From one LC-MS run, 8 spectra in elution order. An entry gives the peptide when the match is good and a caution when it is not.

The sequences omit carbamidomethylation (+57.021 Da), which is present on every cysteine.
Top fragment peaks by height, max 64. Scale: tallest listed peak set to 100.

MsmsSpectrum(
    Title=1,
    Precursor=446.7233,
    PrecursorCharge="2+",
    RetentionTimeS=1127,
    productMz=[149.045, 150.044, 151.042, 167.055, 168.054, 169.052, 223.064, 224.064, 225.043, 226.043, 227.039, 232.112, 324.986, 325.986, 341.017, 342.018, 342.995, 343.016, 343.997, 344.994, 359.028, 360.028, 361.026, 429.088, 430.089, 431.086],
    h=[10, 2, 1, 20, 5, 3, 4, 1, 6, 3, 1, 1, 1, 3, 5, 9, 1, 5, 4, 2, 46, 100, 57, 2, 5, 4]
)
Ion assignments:
232.112	a2+
Interpretation: CVVMANAK
Chance of being right: 60%

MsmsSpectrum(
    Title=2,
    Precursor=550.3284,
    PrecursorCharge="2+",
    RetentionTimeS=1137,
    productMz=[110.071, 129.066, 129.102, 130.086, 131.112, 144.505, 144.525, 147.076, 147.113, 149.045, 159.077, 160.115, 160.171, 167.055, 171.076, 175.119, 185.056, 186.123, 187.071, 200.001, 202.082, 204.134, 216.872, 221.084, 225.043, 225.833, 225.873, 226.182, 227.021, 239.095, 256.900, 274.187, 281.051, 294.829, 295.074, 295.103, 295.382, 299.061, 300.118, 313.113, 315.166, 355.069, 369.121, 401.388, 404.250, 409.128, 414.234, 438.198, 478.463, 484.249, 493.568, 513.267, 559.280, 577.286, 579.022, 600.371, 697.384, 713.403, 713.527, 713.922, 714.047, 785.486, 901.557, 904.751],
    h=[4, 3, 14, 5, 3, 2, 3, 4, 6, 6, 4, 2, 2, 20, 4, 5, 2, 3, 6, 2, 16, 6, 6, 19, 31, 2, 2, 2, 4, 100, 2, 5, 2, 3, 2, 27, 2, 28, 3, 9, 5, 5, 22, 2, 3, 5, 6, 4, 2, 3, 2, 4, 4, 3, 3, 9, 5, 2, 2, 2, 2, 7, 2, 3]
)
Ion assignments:
129.102	y1-H2O+
130.086	y1-NH3+
147.113	y1+
185.056	b2-NH3+
186.123	y2-H2O+
202.082	b2+
204.134	y2+
315.166	b3+
404.250	y4+
600.371	y6+
785.486	y8+
Interpretation: SNIGKPVTVGK
Chance of being right: 90%
Elemental formula: C48H86N14O15; Calculated monoisotopic mass: 1098.6397 Da; Protein match: WD40 repeat protein (A0A0F7SSH5); Organism: Phaffia rhodozyma; Order not shown by the fragments: S1-N2, G4-K5, P6-V7, T8-V9

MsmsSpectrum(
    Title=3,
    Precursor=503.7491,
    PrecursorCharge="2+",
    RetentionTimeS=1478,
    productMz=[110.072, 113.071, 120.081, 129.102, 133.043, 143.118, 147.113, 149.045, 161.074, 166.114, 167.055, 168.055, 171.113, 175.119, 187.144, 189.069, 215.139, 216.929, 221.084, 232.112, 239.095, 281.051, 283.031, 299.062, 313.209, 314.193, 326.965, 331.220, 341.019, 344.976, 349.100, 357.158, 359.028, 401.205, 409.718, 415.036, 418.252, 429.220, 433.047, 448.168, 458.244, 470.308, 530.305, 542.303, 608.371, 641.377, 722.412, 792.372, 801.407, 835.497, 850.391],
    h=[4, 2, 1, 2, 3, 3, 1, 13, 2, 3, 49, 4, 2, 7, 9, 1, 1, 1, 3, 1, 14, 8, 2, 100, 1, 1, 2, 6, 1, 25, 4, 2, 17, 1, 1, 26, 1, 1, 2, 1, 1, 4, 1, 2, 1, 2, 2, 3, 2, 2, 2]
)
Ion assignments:
133.043	Imm-C(cam)
161.074	a2+
175.119	y1+
189.069	b2+
313.209	y2-H2O+
314.193	y2-NH3+
331.220	y2+
349.100	b3+
401.205	y6-NH3++
409.718	y6++
429.220	y3-NH3+
448.168	b4+
542.303	y4-NH3+
641.377	y5-NH3+
801.407	y6-NH3+
Interpretation: GMCVIDRR
Chance of being right: 90%
Elemental formula: C39H71N15O12S2; Calculated monoisotopic mass: 1005.4848 Da; Protein match: Predicted inosine-uridine preferring nucleoside hydrolase (A0A0F7SRL5); Organism: Phaffia rhodozyma; Order not shown by the fragments: G1-M2, I5-D6

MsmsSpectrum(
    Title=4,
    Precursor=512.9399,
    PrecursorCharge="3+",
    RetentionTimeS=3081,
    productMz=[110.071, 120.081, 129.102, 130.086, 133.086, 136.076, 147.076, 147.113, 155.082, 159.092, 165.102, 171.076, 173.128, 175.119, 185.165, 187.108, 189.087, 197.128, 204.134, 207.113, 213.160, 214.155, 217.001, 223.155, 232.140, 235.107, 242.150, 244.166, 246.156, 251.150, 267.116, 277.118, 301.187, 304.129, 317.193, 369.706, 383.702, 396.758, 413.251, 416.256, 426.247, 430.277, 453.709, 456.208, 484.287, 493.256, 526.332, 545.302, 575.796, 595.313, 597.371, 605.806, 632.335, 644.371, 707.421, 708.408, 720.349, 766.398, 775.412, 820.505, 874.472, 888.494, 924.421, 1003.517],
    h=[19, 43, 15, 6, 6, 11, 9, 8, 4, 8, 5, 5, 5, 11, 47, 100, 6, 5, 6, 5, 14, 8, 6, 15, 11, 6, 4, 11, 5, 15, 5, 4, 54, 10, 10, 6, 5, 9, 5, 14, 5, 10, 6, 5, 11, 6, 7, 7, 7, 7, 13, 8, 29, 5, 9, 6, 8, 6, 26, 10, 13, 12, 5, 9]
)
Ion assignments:
120.081	Imm-F
175.119	y1+
185.165	a2+
213.160	b2+
246.156	y2+
317.193	y3+
413.251	y4-NH3+
430.277	y4+
493.256	y8-H2O++
545.302	y5+
575.796	y9++
632.335	y6+
874.472	y7+
1003.517	y8+
Interpretation: LVSSFEK(gg)SDLAAR
Chance of being right: 99%
Elemental formula: C66H109N19O23; Calculated monoisotopic mass: 1535.7944 Da; Protein match: Transporter, ABC superfamily (Breast cancer resistance protein) (A0A0F7SPT9); Organism: Phaffia rhodozyma; Order not shown by the fragments: L1-V2

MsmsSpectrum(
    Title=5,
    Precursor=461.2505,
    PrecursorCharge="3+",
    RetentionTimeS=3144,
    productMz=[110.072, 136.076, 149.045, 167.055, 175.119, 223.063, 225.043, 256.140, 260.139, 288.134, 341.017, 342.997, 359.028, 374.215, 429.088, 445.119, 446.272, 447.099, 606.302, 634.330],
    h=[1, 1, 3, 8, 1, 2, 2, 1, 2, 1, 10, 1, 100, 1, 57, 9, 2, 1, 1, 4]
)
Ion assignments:
110.072	Imm-H
175.119	y1+
446.272	y4+
606.302	y5+
Interpretation: LAHQVNLCSALR
Chance of being right: 90%
Elemental formula: C58H100N20O17S; Calculated monoisotopic mass: 1380.7296 Da; Protein match: Phosphatidate cytidylyltransferase, mitochondrial (A0A0F7SSZ8); Organism: Phaffia rhodozyma; Order not shown by the fragments: L1-L7, S9-L11

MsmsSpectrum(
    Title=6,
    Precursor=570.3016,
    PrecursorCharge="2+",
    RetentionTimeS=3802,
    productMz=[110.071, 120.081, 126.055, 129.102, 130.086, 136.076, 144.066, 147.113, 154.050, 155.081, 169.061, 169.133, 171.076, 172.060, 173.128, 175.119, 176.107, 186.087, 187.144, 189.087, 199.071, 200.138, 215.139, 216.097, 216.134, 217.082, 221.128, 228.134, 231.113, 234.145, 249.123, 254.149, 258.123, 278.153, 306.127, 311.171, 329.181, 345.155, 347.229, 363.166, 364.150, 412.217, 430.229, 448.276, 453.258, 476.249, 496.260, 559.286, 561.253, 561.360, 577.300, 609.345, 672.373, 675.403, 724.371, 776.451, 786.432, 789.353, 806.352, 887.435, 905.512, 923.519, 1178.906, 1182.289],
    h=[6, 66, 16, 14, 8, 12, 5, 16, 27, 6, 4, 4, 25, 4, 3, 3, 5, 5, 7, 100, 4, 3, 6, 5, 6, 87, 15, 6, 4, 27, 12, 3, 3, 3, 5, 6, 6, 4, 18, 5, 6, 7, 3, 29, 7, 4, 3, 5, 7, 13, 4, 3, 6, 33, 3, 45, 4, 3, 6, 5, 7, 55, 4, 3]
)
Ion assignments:
120.081	Imm-F
129.102	y1-H2O+
130.086	y1-NH3+
147.113	y1+
187.144	LT-CO internal
189.087	a2+
199.071	b2-H2O+
200.138	NL-CO internal
215.139	LT internal
216.097	TN internal
216.134	y2-H2O+
217.082	b2+
221.128	FT-CO internal
228.134	NL internal
231.113	FT-H2O internal
234.145	y2+
249.123	FT internal
311.171	TNL-H2O internal
329.181	TNL internal
345.155	FTN-H2O internal
347.229	y3+
363.166	FTN internal
364.150	b3+
430.229	TNLT internal
448.276	y4+
453.258	y8-H2O++
476.249	FTNL internal
561.360	y5+
675.403	y6+
776.451	y7+
905.512	y8-H2O+
923.519	y8+
Interpretation: SEFTNLTLSK
Chance of being right: 99%
Elemental formula: C50H82N12O18; Calculated monoisotopic mass: 1138.5870 Da; Order not shown by the fragments: S1-E2

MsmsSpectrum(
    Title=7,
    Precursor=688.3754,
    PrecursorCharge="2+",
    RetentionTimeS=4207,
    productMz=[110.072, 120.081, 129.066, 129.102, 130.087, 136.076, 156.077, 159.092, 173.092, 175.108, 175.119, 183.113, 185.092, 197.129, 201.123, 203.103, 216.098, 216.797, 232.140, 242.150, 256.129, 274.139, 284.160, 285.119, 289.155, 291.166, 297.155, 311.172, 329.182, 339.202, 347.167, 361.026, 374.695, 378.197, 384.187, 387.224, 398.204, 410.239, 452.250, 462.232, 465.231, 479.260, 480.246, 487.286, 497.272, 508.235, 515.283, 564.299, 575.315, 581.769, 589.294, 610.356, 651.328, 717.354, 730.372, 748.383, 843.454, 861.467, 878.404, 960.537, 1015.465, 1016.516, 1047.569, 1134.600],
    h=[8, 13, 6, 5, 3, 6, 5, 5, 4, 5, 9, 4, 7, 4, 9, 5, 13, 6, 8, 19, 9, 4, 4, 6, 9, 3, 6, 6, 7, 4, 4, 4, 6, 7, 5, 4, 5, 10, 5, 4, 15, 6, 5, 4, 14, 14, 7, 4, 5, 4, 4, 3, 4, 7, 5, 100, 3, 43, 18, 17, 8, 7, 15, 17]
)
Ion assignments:
129.066	b2+
129.102	y1-H2O+
130.087	y1-NH3+
183.113	LS-H2O internal
185.092	PS internal
201.123	LS internal
242.150	b3+
274.139	y3-NH3+
284.160	PSV internal
291.166	y3+
311.172	b4-H2O+
329.182	b4+
374.695	y8++
378.197	y4+
387.224	LSSV internal
398.204	b5-H2O+
465.231	y5+
487.286	a6+
497.272	b6-H2O+
515.283	b6+
564.299	y6+
610.356	b7-H2O+
651.328	y7+
730.372	y8-H2O+
748.383	y8+
843.454	y9-H2O+
861.467	y9+
960.537	y10+
1047.569	y11+
1134.600	y12+
Interpretation: GALSSVLPSVSSGSK
Chance of being right: 99%
Elemental formula: C58H102N16O22; Calculated monoisotopic mass: 1374.7355 Da; Protein match: Phenylalanine--tRNA ligase beta subunit (A0A0F7SK82); Organism: Phaffia rhodozyma; Order not shown by the fragments: G1-A2, G13-K15

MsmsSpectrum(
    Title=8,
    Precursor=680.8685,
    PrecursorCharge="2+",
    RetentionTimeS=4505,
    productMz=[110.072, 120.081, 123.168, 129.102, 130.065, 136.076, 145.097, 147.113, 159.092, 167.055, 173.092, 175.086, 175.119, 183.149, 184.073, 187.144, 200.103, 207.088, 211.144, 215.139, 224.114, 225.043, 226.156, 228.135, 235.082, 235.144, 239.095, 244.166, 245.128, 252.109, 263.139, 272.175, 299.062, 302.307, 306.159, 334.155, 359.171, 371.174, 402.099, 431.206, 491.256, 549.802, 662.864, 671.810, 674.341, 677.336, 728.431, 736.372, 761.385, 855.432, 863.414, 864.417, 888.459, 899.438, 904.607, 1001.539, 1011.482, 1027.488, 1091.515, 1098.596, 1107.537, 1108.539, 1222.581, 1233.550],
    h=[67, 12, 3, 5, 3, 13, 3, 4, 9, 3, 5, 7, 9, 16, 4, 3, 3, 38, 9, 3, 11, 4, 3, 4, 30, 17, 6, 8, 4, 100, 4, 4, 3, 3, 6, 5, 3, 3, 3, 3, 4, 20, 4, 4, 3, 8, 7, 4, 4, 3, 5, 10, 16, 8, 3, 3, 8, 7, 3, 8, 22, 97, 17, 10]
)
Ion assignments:
129.102	y1-H2O+
136.076	Imm-Y
147.113	y1+
226.156	y2-H2O+
235.144	a2+
244.166	y2+
245.128	b2-H2O+
263.139	b2+
549.802	y10++
728.431	y7+
888.459	y8+
1001.539	y9+
1098.596	y10+
Interpretation: YVPLCGVTNLPK
Chance of being right: 90%
Elemental formula: C62H101N15O17S; Calculated monoisotopic mass: 1359.7221 Da; Protein match: Oxysterol-binding protein (A0A0F7SHK6); Organism: Phaffia rhodozyma; Order not shown by the fragments: Y1-V2, G6-L10

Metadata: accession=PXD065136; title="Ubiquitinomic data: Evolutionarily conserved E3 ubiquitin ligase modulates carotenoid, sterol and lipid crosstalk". The sample analysed here came from Phaffia rhodozyma. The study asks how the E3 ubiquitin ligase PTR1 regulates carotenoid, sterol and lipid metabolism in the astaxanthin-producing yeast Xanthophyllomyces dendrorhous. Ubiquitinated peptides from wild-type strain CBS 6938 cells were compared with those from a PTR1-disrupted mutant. Conditions of this sample: strain: CBS 6938; genotype: wild type; material: cells; time: 12 h culture; extract: K-ε-GG ubiquitin remnant peptide enrichment. The proteins underwent trypsin digestion. Instrument: Q Exactive HF-X, HCD.